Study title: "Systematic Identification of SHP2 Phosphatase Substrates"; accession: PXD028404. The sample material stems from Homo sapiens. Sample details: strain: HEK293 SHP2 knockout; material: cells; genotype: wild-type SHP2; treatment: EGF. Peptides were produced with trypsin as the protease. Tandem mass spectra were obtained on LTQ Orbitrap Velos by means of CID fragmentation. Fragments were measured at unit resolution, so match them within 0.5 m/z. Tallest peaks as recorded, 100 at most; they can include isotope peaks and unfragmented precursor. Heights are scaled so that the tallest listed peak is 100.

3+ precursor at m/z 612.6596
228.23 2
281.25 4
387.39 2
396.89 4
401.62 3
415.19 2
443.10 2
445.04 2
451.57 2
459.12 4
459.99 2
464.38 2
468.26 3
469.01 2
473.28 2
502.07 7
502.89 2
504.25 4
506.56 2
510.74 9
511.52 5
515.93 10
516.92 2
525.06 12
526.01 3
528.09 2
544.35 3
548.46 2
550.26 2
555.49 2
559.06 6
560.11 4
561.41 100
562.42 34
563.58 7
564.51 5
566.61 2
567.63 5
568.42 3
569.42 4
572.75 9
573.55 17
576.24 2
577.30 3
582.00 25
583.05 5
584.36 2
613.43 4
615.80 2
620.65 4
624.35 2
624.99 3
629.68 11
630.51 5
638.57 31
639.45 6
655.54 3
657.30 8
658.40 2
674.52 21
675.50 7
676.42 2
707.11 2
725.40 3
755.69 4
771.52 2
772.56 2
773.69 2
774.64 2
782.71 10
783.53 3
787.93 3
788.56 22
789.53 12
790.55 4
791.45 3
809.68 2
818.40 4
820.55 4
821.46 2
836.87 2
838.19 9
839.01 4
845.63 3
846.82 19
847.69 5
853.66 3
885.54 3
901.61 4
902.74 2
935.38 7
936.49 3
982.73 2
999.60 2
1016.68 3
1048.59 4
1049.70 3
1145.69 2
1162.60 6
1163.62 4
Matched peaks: 464.38 -> y4+, 561.41 -> y5+ +P, 674.52 -> y6+ +I, 788.56 -> y7+ +N, 901.61 -> y8+ +L, 1016.68 -> y9+ +D, 782.71 -> y13++, 846.82 -> y15++ +GA, 657.30 -> b7+, 935.38 -> b9+ +YD, 468.26 -> b9++, 1048.59 -> b10+ +L, 525.06 -> b10++, 1162.60 -> b11+ +N, 582.00 -> b11++, 638.57 -> b12++ +I, 228.23 -> y2-H2O+, 771.52 -> y7-NH3+, 515.93 -> b10-H2O++, 572.75 -> b11-H2O++, 629.68 -> b12-H2O++ or b12-NH3++, 562.42 -> y5+ isotope, 658.40 -> b7+ isotope, 675.50 -> y6+ isotope, 789.53 -> y7+ isotope, 902.74 -> y8+ isotope, 936.49 -> b9+ isotope, 1049.70 -> b10+ isotope, 1163.62 -> b11+ isotope
Call: GSGADRIYDLNIPAFVK
Reliability: near certain, 99%
Modified residues: none
Molecular formula: C83H130N22O25
Bonds covered: 9 of 16
Species: Homo sapiens
Order taken from the database: G1-S2, G3-A4, D5-I7, A14-K17